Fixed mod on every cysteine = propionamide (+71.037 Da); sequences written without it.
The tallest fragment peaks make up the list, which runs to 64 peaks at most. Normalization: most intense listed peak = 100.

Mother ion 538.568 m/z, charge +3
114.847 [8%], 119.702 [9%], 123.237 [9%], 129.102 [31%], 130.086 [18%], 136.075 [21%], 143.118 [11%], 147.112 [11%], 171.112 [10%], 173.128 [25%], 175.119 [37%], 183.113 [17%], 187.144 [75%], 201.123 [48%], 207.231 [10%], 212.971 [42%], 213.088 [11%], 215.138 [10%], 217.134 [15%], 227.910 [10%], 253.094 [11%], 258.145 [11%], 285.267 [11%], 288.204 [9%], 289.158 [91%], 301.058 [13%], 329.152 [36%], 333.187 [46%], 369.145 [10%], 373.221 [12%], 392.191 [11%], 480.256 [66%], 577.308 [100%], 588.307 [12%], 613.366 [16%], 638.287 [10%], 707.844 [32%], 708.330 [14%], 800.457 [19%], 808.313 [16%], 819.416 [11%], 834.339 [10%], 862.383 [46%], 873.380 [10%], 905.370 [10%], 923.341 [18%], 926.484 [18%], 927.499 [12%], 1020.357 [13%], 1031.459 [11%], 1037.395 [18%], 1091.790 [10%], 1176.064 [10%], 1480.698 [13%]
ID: APGHDASGDDNPFGTR - 90%
Modified residues: none
Matched intensity: 34%
Backbone bonds with an ion: 6 of 15
From protein: PPFIA binding protein 1 (PPFIBP1, F1MQQ8)
Protein positions: 501-516
Residues whose order the peaks leave open: A1-D9, G14-T15
Fragment annotation: 175.119: y1; 333.187: y3; 480.256: y4; 577.308: y5; 289.158: y5++; 808.313: b9; 923.341: b10; 1037.395: b11; 1020.357: b11-NH3

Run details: The sample originates from Bos taurus. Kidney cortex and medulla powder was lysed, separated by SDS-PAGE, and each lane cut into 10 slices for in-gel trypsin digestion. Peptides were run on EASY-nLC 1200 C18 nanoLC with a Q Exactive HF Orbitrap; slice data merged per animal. Digest: trypsin. The peptides were measured on Q Exactive HF.